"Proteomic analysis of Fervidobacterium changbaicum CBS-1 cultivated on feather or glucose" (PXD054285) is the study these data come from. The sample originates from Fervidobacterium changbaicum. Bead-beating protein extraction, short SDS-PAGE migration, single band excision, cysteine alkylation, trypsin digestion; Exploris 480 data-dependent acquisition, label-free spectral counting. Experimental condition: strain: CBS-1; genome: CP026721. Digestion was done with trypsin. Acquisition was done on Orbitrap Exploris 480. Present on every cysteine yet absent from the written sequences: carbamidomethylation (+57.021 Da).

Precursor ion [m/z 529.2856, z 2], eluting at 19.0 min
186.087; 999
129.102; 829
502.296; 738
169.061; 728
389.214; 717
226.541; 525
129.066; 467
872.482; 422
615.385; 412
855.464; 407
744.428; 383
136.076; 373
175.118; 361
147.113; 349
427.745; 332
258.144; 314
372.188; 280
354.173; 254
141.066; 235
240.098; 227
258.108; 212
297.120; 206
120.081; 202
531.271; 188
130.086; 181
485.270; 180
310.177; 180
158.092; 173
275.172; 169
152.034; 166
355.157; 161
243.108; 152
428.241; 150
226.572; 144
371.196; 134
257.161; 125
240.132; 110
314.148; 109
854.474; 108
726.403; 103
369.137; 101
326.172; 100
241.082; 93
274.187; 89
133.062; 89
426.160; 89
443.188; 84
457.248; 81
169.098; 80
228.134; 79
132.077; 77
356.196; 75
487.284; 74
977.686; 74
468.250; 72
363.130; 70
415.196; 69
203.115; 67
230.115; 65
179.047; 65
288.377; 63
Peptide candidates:
  GQQEIINQK (0.99)
PTMs: none | Backbone bonds with an ion: 7 of 8 | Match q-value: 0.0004 | Measured neutral mass: 1056.557 Da | Stretches of unproven order: G1-Q2
Annotation: 147.113 y1; 275.172 y2; 389.214 y3; 502.296 y4; 615.385 y5; 744.428 y6; 872.482 y7; 186.087 b2; 314.148 b3; 443.188 b4; 129.102 y1-H2O; 130.086 y1-NH3; 257.161 y2-H2O; 258.144 y2-NH3; 372.188 y3-NH3; 485.270 y4-NH3; 854.474 y7-H2O; 855.464 y7-NH3; 169.061 b2-NH3; 297.120 b3-NH3; 426.160 b4-NH3; 158.092 a2; 415.196 a4; 228.134 int. IN; 230.115 int. QE-CO; 240.098 int. QE-H2O; 243.108 int. NQ; 258.108 int. QE